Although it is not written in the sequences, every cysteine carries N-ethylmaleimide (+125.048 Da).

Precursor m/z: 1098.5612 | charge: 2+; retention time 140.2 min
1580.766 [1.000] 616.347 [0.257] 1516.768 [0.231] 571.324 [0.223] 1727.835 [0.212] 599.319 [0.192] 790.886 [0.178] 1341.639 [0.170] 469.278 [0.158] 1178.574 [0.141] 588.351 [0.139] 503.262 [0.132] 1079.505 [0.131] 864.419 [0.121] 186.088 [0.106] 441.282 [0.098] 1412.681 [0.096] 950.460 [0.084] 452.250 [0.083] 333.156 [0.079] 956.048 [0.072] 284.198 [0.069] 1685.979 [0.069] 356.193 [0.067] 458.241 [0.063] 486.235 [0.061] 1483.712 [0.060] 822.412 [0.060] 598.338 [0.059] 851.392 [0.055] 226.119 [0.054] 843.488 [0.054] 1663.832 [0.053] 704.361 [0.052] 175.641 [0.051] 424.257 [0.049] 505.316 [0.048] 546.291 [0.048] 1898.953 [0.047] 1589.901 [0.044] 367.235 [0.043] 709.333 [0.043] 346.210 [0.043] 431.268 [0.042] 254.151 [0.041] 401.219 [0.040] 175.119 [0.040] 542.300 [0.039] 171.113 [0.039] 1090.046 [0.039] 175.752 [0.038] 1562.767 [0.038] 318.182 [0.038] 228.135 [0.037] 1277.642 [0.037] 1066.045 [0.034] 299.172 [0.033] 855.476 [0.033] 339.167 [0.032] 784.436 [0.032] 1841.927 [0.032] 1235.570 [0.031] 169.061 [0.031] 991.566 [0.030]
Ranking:
- GQIGLFPAAYVEVM[+15.9949]SAAEAQK, 99%
Modified residues: oxidation on M14
Monoisotopic mass: 2195.0933 Da
Explained intensity: 73%
Bonds covered: 15 of 20
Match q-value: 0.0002
Protein: Sorting nexin (SH3PX1, Q9NCC3)
Position in protein: 47-67
Neutral mass: 2195.108 Da
Peak assignments: 169.061: b2-NH3; 171.113: internal IG; 186.088: b2; 284.198: internal IGL; 299.172: b3; 318.182: internal GLF; 339.167: b4-NH3; 346.210: y3; 356.193: b4; 431.268: internal IGLF; 441.282: a5; 452.250: b5-NH3; 469.278: b5; 546.291: y5; 588.351: a6; 598.338: b6-H2O; 599.319: b6-NH3; 616.347: b6; 704.361: y7; 784.436: b8; 790.886: y15++; 851.392: y8; 855.476: b9; 864.419: y16++; 950.460: y9; 1079.505: y10; 1090.046: p-NH3++; 1178.574: y11; 1277.642: y12-CH4SO; 1341.639: y12; 1412.681: y13; 1483.712: y14; 1516.768: y15-CH4SO; 1562.767: b15-NH3; 1580.766: y15; 1663.832: y16-CH4SO; 1727.835: y16

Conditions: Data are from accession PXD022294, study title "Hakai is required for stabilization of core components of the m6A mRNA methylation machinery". Derived from Drosophila melanogaster. The digestion used trypsin. Instrument and fragmentation method: Q Exactive Plus, HCD.